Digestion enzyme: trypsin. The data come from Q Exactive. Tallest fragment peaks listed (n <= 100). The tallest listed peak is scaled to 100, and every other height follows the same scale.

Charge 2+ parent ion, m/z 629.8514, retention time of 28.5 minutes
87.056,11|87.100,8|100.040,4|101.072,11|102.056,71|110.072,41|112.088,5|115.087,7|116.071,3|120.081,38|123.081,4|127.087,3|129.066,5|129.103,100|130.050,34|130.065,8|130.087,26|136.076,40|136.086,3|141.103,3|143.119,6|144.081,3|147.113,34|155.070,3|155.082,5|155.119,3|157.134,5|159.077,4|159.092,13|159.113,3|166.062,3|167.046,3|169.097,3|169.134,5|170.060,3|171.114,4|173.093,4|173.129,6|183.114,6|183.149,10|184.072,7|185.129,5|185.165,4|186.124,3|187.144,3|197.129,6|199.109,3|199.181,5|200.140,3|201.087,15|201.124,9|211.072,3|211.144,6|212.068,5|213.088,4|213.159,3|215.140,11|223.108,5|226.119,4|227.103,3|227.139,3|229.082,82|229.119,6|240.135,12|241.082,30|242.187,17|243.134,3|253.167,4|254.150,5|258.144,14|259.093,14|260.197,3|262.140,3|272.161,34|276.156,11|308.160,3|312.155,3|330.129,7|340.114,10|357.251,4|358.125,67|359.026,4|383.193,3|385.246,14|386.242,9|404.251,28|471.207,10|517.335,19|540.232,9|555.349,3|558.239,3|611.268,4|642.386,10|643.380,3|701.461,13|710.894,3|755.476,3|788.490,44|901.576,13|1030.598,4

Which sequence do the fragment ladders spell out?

Precursor m/z = 629.8514, charge = 2+, neutral mass = 1257.688 Da.

y series from the C-terminal end, starting value H2O + H+ (19.018):
y1 147.113: +128.095 = K
y2 276.156: +129.043 = E
y3 404.251: +128.095 = K
y4 517.335: +113.084 = L/I
y6 701.461: +184.126 = maybe A + L/I; order not shown
y7 788.490: +87.029 = S
y8 901.576: +113.086 = L/I
Beyond the last y ion, up to the whole peptide (MH+): 357.12 = residues left unassigned

Here is the b series, read from the N-terminus and starting from a proton (1.007):
b1 100.040: +99.033 = A with the terminal +27.99
b2 229.082: +129.042 = E
b3 358.125: +129.043 = E
b4 471.207: +113.082 = L/I
b5 558.239: +87.032 = S

Partial sequence: (fo)-AEELS(184.126 Da)LKEK. L stands for leucine or isoleucine, which have the same mass.

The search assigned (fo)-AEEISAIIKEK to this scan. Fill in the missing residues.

- AI: calculated 184.121, observed 184.126
The peptide's calculated mass is 1257.682 Da.

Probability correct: 85%
Peaks accounted for: 129.103 y1-H2O | 229.082 b2 | 102.056 immonium E | 358.125 b3 | 788.490 y7 | 272.161 internal ISA | 147.113 y1 | 404.251 y3 | 130.087 y1-NH3 | 517.335 y4 | 201.087 a2 | 258.144 y2-H2O | 385.246 internal ISAI | 901.576 y8 | 701.461 y6 | 276.156 y2 | 471.207 b4 | 340.114 b3-H2O | 540.232 b5-H2O | 386.242 y3-H2O | 330.129 a3 | 254.150 internal ISA-H2O | 611.268 b6-H2O | 100.040 b1 | 211.072 b2-H2O | 558.239 b5